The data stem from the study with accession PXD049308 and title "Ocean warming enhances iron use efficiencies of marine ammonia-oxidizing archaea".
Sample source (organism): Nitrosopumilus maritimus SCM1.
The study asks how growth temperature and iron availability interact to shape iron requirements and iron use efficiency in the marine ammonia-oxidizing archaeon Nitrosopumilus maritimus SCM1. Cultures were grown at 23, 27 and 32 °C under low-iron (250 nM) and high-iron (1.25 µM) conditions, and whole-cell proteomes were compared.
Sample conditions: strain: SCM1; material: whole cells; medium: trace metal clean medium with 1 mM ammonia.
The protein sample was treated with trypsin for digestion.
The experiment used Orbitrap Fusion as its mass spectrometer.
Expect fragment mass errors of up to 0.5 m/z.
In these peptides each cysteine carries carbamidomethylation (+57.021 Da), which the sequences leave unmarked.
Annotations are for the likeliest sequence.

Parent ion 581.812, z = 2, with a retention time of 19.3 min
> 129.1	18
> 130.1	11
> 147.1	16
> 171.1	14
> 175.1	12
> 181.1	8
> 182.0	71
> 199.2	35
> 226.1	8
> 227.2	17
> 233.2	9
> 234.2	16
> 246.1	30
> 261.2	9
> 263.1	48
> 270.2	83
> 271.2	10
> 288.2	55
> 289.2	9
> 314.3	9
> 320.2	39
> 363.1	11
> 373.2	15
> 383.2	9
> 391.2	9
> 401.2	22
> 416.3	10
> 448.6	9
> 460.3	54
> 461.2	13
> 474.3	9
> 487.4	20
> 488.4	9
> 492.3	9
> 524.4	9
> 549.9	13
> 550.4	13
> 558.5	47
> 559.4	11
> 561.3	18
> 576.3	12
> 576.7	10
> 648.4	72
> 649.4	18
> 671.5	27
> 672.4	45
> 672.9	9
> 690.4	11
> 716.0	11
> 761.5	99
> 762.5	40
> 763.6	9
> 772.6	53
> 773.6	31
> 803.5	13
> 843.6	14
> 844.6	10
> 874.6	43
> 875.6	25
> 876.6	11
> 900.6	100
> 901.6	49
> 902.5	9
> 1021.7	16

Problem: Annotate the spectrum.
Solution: 147.1 y1, 246.1 y2, 416.3 y4, 487.4 y5, 558.5 y6, 671.5 y7, 772.6 y8, 843.6 y9, 900.6 y10, 524.4 y11²⁺, 263.1 b2, 320.2 b3, 391.2 b4, 492.3 b5, 129.1 y1-H2O, 373.2 b4-H2O, 474.3 b5-H2O, 363.1 a4, 559.4 y6+i, 773.6 y8+i, 844.6 y9+i, 901.6 y10+i

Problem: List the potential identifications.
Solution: DM[Oxidation]GATIAAGIVK [almost certain, 99%]